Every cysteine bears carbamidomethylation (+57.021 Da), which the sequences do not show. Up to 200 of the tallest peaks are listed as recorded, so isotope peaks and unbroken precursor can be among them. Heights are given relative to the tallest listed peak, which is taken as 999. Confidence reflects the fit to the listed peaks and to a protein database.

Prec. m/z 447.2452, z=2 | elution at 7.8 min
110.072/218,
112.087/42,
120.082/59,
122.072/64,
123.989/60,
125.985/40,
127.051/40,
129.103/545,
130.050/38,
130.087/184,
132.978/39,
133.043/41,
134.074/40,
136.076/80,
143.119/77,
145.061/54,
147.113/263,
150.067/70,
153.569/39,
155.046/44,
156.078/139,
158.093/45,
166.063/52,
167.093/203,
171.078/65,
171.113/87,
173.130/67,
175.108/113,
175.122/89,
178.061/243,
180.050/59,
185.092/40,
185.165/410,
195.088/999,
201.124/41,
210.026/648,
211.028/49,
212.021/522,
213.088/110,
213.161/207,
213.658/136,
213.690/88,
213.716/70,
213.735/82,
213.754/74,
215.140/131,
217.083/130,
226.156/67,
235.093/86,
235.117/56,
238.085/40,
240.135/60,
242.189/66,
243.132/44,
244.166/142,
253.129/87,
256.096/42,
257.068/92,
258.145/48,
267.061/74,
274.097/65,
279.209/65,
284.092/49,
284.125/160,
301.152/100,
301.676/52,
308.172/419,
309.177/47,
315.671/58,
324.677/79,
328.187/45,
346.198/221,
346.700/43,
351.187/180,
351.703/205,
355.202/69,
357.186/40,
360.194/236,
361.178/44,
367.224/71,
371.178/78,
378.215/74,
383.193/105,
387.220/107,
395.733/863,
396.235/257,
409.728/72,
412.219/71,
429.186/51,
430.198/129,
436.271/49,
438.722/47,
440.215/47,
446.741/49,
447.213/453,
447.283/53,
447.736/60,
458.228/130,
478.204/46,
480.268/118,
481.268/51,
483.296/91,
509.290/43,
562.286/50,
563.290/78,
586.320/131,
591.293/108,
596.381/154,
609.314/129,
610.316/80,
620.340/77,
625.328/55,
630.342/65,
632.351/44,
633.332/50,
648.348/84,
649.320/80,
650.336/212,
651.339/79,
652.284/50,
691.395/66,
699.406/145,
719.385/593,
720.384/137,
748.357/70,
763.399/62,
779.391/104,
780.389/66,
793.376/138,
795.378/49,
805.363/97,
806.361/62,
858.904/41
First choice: GHIKPDAVG
Match probability: 99%
Mods: none; Molecular formula: C39H64N12O12; Mass error: -0.9 ppm; Explained intensity: 27%; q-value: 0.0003; Species: Danio rerio; Precursor neutral mass: 892.476 Da; Specificity: one end was not made by the enzyme; Order taken from the database: G1-H2
Peaks accounted for: H immonium = 110.072, a2 = 167.093, y2 = 175.108, b2 = 195.088, internal PDA = 284.125, b3 = 308.172, b3+i = 309.177, b6-H2O^2 = 315.671, b6^2 = 324.677, b7-H2O^2 = 351.187, b7^2 = 360.194, y4 = 361.178, internal PDAV = 383.193, b8^2 = 409.728, internal KPDA = 412.219, b4 = 436.271, y5-H2O = 440.215, y5 = 458.228, y6 = 586.320, b6-H2O = 630.342, b6 = 648.348, a7 = 691.395, y7 = 699.406, b7 = 719.385, b7+i = 720.384

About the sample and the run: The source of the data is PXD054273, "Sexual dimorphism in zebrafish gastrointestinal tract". organism=Danio rerio. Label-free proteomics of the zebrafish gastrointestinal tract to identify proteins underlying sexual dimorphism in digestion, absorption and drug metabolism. Recorded for this sample: material: gastrointestinal tract. The digest was prepared with trypsin. Data were collected with HCD fragmentation on Q Exactive HF.